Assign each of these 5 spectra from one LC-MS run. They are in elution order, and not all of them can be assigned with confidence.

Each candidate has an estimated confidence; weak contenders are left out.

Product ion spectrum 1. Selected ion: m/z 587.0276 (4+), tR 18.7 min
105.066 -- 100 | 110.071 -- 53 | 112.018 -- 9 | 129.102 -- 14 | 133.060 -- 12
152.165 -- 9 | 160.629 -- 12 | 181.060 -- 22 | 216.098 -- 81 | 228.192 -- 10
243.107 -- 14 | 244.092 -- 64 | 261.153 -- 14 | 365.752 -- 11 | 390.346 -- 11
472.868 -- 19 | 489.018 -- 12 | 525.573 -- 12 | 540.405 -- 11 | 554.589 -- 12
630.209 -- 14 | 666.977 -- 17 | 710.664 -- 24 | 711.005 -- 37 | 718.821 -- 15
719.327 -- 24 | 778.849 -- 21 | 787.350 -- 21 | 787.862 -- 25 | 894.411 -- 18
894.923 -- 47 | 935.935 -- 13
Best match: SQN(deam)QVTIHSQDQEHGHKENK
Conf.: 60%
Lower-ranked matches: SQNQ(deam)VTIHSQDQEHGHKENK (25%)
The fragments leave the site open.
Taxon: Homo sapiens
Measured neutral mass: 2344.081 Da
Ions assigned, taking the likeliest candidate:
105.066 -- 100 "?" | 110.071 -- 53 "Imm-H" | 112.018 -- 9 "?" | 129.102 -- 14 "y1-H2O" | 133.060 -- 12 "?"
152.165 -- 9 "?" | 160.629 -- 12 "?" | 181.060 -- 22 "?" | 216.098 -- 81 "b2" | 228.192 -- 10 "?"
243.107 -- 14 "?" | 244.092 -- 64 "?" | 261.153 -- 14 "y2" | 365.752 -- 11 "?" | 390.346 -- 11 "?"
472.868 -- 19 "?" | 489.018 -- 12 "?" | 525.573 -- 12 "?" | 540.405 -- 11 "?" | 554.589 -- 12 "?"
630.209 -- 14 "?" | 666.977 -- 17 "?" | 710.664 -- 24 "y18 3+" | 711.005 -- 37 "?" | 718.821 -- 15 "y12 2+"
719.327 -- 24 "y12 2+ isotope" | 778.849 -- 21 "?" | 787.350 -- 21 "y13 2+" | 787.862 -- 25 "?" | 894.411 -- 18 "y15 2+"
894.923 -- 47 "?" | 935.935 -- 13 "?"

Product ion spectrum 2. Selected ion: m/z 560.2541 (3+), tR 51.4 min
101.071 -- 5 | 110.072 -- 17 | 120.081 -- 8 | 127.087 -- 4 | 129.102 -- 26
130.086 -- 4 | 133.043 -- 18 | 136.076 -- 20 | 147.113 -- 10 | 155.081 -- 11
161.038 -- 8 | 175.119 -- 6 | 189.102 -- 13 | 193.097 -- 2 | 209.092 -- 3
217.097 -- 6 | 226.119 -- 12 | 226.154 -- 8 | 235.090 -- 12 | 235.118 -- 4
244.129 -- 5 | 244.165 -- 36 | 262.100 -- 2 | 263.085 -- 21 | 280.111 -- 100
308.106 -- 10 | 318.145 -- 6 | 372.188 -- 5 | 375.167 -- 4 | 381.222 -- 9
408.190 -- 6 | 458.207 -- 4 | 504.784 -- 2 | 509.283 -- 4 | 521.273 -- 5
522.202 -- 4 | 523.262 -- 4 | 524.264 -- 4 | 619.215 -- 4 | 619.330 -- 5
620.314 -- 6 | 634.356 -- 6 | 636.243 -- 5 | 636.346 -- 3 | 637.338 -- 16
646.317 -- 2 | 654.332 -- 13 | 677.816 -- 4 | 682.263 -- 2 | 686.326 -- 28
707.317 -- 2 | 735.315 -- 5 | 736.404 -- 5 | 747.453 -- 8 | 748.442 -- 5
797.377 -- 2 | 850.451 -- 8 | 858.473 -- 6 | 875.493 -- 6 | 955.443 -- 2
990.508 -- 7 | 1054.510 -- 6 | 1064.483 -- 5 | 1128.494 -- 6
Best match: C(cam)FPGYGM(ox)NVQQHPK
Conf.: 99%
Calculated monoisotopic mass: 1677.7392 Da
Cleavages seen: 10 of 13
Taxon: Homo sapiens
Measured neutral mass: 1677.740 Da
Ions assigned:
101.071 -- 5 "Imm-Q" | 110.072 -- 17 "Imm-H" | 120.081 -- 8 "Imm-F" | 127.087 -- 4 "internal PG-CO" | 129.102 -- 26 "y1-H2O"
130.086 -- 4 "y1-NH3" | 133.043 -- 18 "a1" | 136.076 -- 20 "Imm-Y" | 147.113 -- 10 "y1" | 155.081 -- 11 "internal PG"
161.038 -- 8 "?" | 175.119 -- 6 "?" | 189.102 -- 13 "?" | 193.097 -- 2 "?" | 209.092 -- 3 "?"
217.097 -- 6 "?" | 226.119 -- 12 "?" | 226.154 -- 8 "y2-H2O" | 235.090 -- 12 "?" | 235.118 -- 4 "internal HP"
244.129 -- 5 "?" | 244.165 -- 36 "y2" | 262.100 -- 2 "?" | 263.085 -- 21 "?" | 280.111 -- 100 "a2"
308.106 -- 10 "b2" | 318.145 -- 6 "internal PGY" | 372.188 -- 5 "?" | 375.167 -- 4 "internal PGYG" | 381.222 -- 9 "y3"
408.190 -- 6 "?" | 458.207 -- 4 "?" | 504.784 -- 2 "?" | 509.283 -- 4 "y4" | 521.273 -- 5 "?"
522.202 -- 4 "internal PGYGM(ox)" | 523.262 -- 4 "?" | 524.264 -- 4 "?" | 619.215 -- 4 "?" | 619.330 -- 5 "?"
620.314 -- 6 "y5-NH3" | 634.356 -- 6 "?" | 636.243 -- 5 "internal PGYGM(ox)N" | 636.346 -- 3 "?" | 637.338 -- 16 "y5"
646.317 -- 2 "?" | 654.332 -- 13 "?" | 677.816 -- 4 "y12-NH3 2+" | 682.263 -- 2 "b6" | 686.326 -- 28 "y12 2+"
707.317 -- 2 "?" | 735.315 -- 5 "?" | 736.404 -- 5 "y6" | 747.453 -- 8 "?" | 748.442 -- 5 "?"
797.377 -- 2 "?" | 850.451 -- 8 "y7" | 858.473 -- 6 "?" | 875.493 -- 6 "?" | 955.443 -- 2 "?"
990.508 -- 7 "y9-CH4SO" | 1054.510 -- 6 "y9" | 1064.483 -- 5 "?" | 1128.494 -- 6 "?"

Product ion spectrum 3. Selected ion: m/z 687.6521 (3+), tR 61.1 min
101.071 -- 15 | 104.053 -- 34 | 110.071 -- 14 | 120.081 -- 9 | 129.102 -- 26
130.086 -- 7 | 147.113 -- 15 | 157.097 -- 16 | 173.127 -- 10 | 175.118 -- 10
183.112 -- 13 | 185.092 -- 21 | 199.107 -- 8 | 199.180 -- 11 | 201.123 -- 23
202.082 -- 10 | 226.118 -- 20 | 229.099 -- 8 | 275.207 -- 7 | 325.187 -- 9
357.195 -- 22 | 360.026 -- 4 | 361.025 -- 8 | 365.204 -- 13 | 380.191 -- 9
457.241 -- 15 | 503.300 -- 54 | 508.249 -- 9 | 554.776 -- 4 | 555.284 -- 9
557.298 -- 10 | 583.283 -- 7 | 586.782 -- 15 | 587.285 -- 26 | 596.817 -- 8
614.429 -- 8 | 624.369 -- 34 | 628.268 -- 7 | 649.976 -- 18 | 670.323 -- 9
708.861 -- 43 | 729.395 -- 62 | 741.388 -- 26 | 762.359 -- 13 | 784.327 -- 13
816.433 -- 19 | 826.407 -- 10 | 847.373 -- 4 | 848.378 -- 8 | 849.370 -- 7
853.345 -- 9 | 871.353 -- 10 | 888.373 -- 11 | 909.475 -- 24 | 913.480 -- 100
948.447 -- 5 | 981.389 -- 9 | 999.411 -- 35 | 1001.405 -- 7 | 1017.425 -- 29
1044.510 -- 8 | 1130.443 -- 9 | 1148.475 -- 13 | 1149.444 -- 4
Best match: EVDFHSSSQMPSPEPMKK
Conf.: 90%
Calculated monoisotopic mass: 2059.9343 Da
Cleavages seen: 8 of 17
Taxon: Homo sapiens
Measured neutral mass: 2059.934 Da
Ions assigned:
101.071 -- 15 "Imm-Q" | 104.053 -- 34 "Imm-M" | 110.071 -- 14 "Imm-H" | 120.081 -- 9 "Imm-F" | 129.102 -- 26 "y1-H2O"
130.086 -- 7 "y1-NH3" | 147.113 -- 15 "y1" | 157.097 -- 16 "internal PS-CO" | 173.127 -- 10 "?" | 175.118 -- 10 "?"
183.112 -- 13 "?" | 185.092 -- 21 "internal PS" | 199.107 -- 8 "?" | 199.180 -- 11 "?" | 201.123 -- 23 "a2"
202.082 -- 10 "?" | 226.118 -- 20 "?" | 229.099 -- 8 "internal MP" | 275.207 -- 7 "y2" | 325.187 -- 9 "?"
357.195 -- 22 "internal PMK" | 360.026 -- 4 "?" | 361.025 -- 8 "?" | 365.204 -- 13 "y6 2+" | 380.191 -- 9 "?"
457.241 -- 15 "y8 2+" | 503.300 -- 54 "y4" | 508.249 -- 9 "?" | 554.776 -- 4 "?" | 555.284 -- 9 "?"
557.298 -- 10 "?" | 583.283 -- 7 "?" | 586.782 -- 15 "?" | 587.285 -- 26 "?" | 596.817 -- 8 "?"
614.429 -- 8 "?" | 624.369 -- 34 "?" | 628.268 -- 7 "b5" | 649.976 -- 18 "?" | 670.323 -- 9 "?"
708.861 -- 43 "?" | 729.395 -- 62 "y6" | 741.388 -- 26 "?" | 762.359 -- 13 "?" | 784.327 -- 13 "b7-H2O"
816.433 -- 19 "y7" | 826.407 -- 10 "?" | 847.373 -- 4 "?" | 848.378 -- 8 "?" | 849.370 -- 7 "?"
853.345 -- 9 "?" | 871.353 -- 10 "b8-H2O" | 888.373 -- 11 "?" | 909.475 -- 24 "?" | 913.480 -- 100 "y8"
948.447 -- 5 "?" | 981.389 -- 9 "?" | 999.411 -- 35 "b9-H2O" | 1001.405 -- 7 "?" | 1017.425 -- 29 "b9"
1044.510 -- 8 "y9" | 1130.443 -- 9 "b10-H2O" | 1148.475 -- 13 "b10" | 1149.444 -- 4 "?"

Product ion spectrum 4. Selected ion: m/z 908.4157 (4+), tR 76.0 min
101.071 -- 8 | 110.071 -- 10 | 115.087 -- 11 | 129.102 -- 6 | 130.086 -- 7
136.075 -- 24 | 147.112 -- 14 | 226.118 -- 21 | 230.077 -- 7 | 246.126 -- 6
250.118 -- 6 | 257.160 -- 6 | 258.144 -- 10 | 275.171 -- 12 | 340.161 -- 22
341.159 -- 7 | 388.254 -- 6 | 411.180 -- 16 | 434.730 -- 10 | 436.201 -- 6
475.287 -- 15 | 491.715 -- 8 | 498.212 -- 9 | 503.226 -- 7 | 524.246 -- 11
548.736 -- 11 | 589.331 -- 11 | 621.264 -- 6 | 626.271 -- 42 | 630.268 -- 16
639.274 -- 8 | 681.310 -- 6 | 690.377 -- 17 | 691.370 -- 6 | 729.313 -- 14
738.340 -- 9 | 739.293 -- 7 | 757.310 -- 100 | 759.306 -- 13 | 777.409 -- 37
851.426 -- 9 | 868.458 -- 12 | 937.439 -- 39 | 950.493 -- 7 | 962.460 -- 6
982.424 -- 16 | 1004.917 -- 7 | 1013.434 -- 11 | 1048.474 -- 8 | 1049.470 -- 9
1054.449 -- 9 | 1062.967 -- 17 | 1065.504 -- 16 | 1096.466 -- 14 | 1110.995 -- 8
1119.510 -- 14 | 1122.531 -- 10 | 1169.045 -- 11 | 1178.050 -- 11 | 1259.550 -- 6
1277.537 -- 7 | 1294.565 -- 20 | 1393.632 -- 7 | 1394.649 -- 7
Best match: C(cam)IHSGAMPQNYQDSLGHEVIVNN(deam)QC(cam)STNSLQK
Conf.: 50%
Lower-ranked matches: C(cam)IHSGAMPQNYQDSLGHEVIVN(deam)NQC(cam)STNSLQK (45%)
The fragments leave the site open.
Taxon: Homo sapiens
Measured neutral mass: 3629.634 Da
Ions assigned, taking the likeliest candidate:
101.071 -- 8 "Imm-Q" | 110.071 -- 10 "Imm-H" | 115.087 -- 11 "?" | 129.102 -- 6 "y1-H2O" | 130.086 -- 7 "y1-NH3"
136.075 -- 24 "Imm-Y" | 147.112 -- 14 "y1" | 226.118 -- 21 "internal PQ" | 230.077 -- 7 "internal NN(deam)" | 246.126 -- 6 "a2"
250.118 -- 6 "?" | 257.160 -- 6 "y2-H2O" | 258.144 -- 10 "y2-NH3" | 275.171 -- 12 "y2" | 340.161 -- 22 "internal PQN"
341.159 -- 7 "?" | 388.254 -- 6 "y3" | 411.180 -- 16 "b3" | 434.730 -- 10 "?" | 436.201 -- 6 "?"
475.287 -- 15 "y4" | 491.715 -- 8 "b9 2+" | 498.212 -- 9 "b4" | 503.226 -- 7 "internal PQNY" | 524.246 -- 11 "y9-H2O 2+"
548.736 -- 11 "b10 2+" | 589.331 -- 11 "y5" | 621.264 -- 6 "b11-H2O 2+" | 626.271 -- 42 "b6" | 630.268 -- 16 "b11 2+"
639.274 -- 8 "y11-NH3 2+" | 681.310 -- 6 "?" | 690.377 -- 17 "y6" | 691.370 -- 6 "?" | 729.313 -- 14 "a7"
738.340 -- 9 "?" | 739.293 -- 7 "b7-H2O" | 757.310 -- 100 "b7" | 759.306 -- 13 "?" | 777.409 -- 37 "y7"
851.426 -- 9 "?" | 868.458 -- 12 "?" | 937.439 -- 39 "y8" | 950.493 -- 7 "?" | 962.460 -- 6 "?"
982.424 -- 16 "b9" | 1004.917 -- 7 "b18-NH3 2+" | 1013.434 -- 11 "b18 2+" | 1048.474 -- 8 "y9-NH3" | 1049.470 -- 9 "y9-NH3 isotope"
1054.449 -- 9 "b19-NH3 2+" | 1062.967 -- 17 "b19 2+" | 1065.504 -- 16 "y9" | 1096.466 -- 14 "b10" | 1110.995 -- 8 "b20-NH3 2+"
1119.510 -- 14 "b20 2+" | 1122.531 -- 10 "y20 2+" | 1169.045 -- 11 "b21 2+" | 1178.050 -- 11 "y21-NH3 2+" | 1259.550 -- 6 "?"
1277.537 -- 7 "y11-NH3" | 1294.565 -- 20 "y11" | 1393.632 -- 7 "y12" | 1394.649 -- 7 "?"

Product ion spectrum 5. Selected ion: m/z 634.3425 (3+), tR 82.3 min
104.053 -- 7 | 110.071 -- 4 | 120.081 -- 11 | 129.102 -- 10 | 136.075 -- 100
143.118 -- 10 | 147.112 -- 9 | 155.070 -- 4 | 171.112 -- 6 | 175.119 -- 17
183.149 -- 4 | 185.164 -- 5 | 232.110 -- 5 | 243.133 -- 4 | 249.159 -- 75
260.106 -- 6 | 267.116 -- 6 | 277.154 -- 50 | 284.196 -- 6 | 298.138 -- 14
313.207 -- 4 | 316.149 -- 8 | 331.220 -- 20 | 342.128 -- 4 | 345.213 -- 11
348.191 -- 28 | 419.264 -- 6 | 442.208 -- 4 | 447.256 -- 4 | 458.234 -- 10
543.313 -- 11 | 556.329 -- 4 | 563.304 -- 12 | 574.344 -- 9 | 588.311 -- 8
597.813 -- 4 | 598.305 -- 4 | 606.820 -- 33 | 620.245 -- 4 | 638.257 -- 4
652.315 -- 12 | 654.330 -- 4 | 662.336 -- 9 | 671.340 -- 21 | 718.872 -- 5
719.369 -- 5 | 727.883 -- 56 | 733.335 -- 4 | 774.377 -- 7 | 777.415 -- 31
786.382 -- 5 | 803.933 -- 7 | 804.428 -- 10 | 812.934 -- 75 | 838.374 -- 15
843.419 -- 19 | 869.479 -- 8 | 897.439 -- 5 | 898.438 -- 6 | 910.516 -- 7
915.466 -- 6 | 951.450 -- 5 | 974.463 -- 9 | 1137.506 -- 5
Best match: YLAVLESPIPEDKDRR
Conf.: 99%
Calculated monoisotopic mass: 1900.0054 Da
Cleavages seen: 11 of 15
Taxon: Homo sapiens
Measured neutral mass: 1900.006 Da
Ions assigned:
104.053 -- 7 "?" | 110.071 -- 4 "?" | 120.081 -- 11 "?" | 129.102 -- 10 "?" | 136.075 -- 100 "Imm-Y"
143.118 -- 10 "internal AV-CO" | 147.112 -- 9 "?" | 155.070 -- 4 "?" | 171.112 -- 6 "internal AV" | 175.119 -- 17 "y1"
183.149 -- 4 "?" | 185.164 -- 5 "?" | 232.110 -- 5 "?" | 243.133 -- 4 "internal LE" | 249.159 -- 75 "a2"
260.106 -- 6 "?" | 267.116 -- 6 "?" | 277.154 -- 50 "b2" | 284.196 -- 6 "internal LAV" | 298.138 -- 14 "?"
313.207 -- 4 "y2-H2O" | 316.149 -- 8 "?" | 331.220 -- 20 "y2" | 342.128 -- 4 "internal PED" | 345.213 -- 11 "?"
348.191 -- 28 "b3" | 419.264 -- 6 "a4" | 442.208 -- 4 "?" | 447.256 -- 4 "b4" | 458.234 -- 10 "y7 2+"
543.313 -- 11 "?" | 556.329 -- 4 "y4-H2O" | 563.304 -- 12 "y9 2+" | 574.344 -- 9 "y4" | 588.311 -- 8 "?"
597.813 -- 4 "y10-H2O 2+" | 598.305 -- 4 "y10-NH3 2+" | 606.820 -- 33 "y10 2+" | 620.245 -- 4 "?" | 638.257 -- 4 "?"
652.315 -- 12 "?" | 654.330 -- 4 "?" | 662.336 -- 9 "y11-H2O 2+" | 671.340 -- 21 "y11 2+" | 718.872 -- 5 "y12-H2O 2+"
719.369 -- 5 "y12-NH3 2+" | 727.883 -- 56 "y12 2+" | 733.335 -- 4 "?" | 774.377 -- 7 "?" | 777.415 -- 31 "y13 2+"
786.382 -- 5 "?" | 803.933 -- 7 "y14-H2O 2+" | 804.428 -- 10 "y14-NH3 2+" | 812.934 -- 75 "y14 2+" | 838.374 -- 15 "?"
843.419 -- 19 "?" | 869.479 -- 8 "y15 2+" | 897.439 -- 5 "?" | 898.438 -- 6 "y7-NH3" | 910.516 -- 7 "?"
915.466 -- 6 "y7" | 951.450 -- 5 "?" | 974.463 -- 9 "?" | 1137.506 -- 5 "?"

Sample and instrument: Sample species: Homo sapiens. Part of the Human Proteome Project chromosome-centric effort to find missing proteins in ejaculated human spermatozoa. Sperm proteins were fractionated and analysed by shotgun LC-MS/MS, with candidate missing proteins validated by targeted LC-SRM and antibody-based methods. Recorded for this sample: material: ejaculated spermatozoa. The proteins underwent trypsin digestion. Ions fragmented via HCD.